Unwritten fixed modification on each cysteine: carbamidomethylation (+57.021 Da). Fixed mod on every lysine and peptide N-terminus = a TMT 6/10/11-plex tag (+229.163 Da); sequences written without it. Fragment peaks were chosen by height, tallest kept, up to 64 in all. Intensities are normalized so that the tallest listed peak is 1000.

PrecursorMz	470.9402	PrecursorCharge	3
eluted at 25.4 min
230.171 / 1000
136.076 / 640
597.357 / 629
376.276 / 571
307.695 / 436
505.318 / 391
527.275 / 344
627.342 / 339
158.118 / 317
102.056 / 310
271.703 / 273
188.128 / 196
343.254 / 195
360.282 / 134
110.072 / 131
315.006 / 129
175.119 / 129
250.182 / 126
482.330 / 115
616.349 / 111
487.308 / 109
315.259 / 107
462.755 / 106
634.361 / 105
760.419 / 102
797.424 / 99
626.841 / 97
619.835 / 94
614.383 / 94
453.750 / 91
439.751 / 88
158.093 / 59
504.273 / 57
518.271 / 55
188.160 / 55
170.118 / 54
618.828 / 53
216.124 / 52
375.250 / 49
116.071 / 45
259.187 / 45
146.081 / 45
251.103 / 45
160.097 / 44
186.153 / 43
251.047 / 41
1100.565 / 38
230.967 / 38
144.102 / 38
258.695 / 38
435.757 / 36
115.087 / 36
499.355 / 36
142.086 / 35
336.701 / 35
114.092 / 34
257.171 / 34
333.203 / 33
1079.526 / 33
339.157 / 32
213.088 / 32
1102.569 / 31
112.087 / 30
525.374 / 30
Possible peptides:
#1 LRDYEEK 0.99
Modifications: only the fixed ones | Chemical formula: C57[13C]8H105N13[15N]2O19 | Calculated mass: 1409.7920 Da | Precursor mass error: +4.8 ppm | Cleavages seen: 6 of 6 | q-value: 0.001 | Taxon: Mus musculus | Observed mass: 1409.799 Da
Annotated peaks: y1 = 376.276 | y2 = 505.318 | y3 = 634.361 | y4 = 797.424 | b1 = 343.254 | b2 = 499.355 | b2++ = 250.182 | b3 = 614.383 | b3++ = 307.695 | b5++ = 453.750 | b6++ = 518.271 | y2-H2O = 487.308 | y3-H2O = 616.349 | b2-NH3 = 482.330 | b3-NH3 = 597.357 | b4-NH3 = 760.419 | a1 = 315.259 | immonium E = 102.056 | immonium R-NH3 = 112.087 | immonium Y = 136.076 | intact tag = 230.171

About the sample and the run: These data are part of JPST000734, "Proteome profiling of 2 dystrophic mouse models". The origin of the sample is Mus musculus. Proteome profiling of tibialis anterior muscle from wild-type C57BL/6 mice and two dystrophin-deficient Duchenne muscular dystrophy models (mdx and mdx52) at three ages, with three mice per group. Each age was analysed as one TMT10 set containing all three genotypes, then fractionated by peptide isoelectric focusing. Recorded for this sample: strain: C57BL/6 background; material: tibialis anterior muscle; health: mixed: healthy and Duchenne muscular dystrophy models; time: 16 weeks of age; multiplexed genotypes: wild type, mdx, mdx52 (3 mice each); fraction: IEF fraction 67. Enzyme: trypsin. For these measurements the instrument was Q Exactive and fragmentation was done by HCD.